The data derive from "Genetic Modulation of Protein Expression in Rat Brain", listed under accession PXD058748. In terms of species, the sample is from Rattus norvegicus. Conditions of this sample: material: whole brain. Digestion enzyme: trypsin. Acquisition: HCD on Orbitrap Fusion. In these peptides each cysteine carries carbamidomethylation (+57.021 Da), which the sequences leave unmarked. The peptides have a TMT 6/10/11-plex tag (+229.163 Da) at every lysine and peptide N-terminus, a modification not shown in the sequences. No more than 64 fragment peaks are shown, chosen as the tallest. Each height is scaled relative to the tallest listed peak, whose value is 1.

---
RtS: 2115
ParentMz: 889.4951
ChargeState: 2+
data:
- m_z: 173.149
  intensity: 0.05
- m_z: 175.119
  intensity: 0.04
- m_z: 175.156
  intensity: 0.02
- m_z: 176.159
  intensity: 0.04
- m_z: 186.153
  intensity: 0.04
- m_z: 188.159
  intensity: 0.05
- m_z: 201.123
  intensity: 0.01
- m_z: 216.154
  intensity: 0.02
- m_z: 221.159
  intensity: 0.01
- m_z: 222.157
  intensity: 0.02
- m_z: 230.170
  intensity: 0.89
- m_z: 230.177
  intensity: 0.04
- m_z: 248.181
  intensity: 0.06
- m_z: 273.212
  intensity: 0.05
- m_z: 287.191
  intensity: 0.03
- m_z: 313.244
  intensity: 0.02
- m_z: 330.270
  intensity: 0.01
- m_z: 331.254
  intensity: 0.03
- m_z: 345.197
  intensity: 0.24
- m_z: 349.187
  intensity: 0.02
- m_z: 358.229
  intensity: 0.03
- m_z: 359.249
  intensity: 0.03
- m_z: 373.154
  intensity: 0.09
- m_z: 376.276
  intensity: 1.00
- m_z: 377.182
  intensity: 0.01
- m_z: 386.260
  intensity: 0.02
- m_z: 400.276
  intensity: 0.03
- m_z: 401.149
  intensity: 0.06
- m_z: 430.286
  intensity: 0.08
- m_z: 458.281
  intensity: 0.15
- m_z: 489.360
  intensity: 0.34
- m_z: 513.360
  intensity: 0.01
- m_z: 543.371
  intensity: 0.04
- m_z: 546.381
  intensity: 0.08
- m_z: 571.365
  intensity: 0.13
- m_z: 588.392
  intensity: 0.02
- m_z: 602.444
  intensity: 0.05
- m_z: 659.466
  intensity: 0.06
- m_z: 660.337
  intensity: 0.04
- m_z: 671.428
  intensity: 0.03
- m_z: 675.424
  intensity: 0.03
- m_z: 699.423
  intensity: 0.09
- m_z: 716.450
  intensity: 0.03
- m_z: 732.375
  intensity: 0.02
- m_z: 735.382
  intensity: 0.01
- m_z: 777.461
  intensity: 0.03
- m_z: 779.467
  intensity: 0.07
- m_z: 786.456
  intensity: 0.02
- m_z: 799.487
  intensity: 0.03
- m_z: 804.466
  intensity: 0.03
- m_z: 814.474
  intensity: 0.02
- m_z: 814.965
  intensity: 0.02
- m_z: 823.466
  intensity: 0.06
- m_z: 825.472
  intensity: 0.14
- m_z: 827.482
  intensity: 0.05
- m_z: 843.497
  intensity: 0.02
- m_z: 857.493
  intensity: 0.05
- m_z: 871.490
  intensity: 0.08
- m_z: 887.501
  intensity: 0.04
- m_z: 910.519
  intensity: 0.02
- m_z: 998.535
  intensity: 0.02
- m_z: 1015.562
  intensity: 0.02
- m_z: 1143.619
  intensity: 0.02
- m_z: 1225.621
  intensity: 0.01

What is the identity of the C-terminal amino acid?
K, that is, lysine.

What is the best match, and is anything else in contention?
DLLQQM(ox)EEGLK - 0.99

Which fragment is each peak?
y1 +K at 376.276, y2 +L at 489.360, y3 +G at 546.381, y4 +E at 675.424, y5 +E at 804.466, b1 +D at 345.197, b2 +L at 458.281, b3 +L at 571.365, b4 +Q at 699.423, b5 +Q at 827.482, y1-NH3 at 359.249, y5-H2O at 786.456, y6-CH4SO at 887.501, y7-CH4SO at 1015.562, y8-CH4SO at 1143.619, b6-CH4SO at 910.519, b9-CH4SO at 1225.621, a2 at 430.286, a3 at 543.371, a4 at 671.428, a5 at 799.487, precursor-CH4SO++ at 857.493, cleaved tag at 230.170

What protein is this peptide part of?
LanC like glutathione S-transferase 2 (Lancl2, A0ABK0LJ32), residues 147 to 157; number of other genes with the same peptide: 1.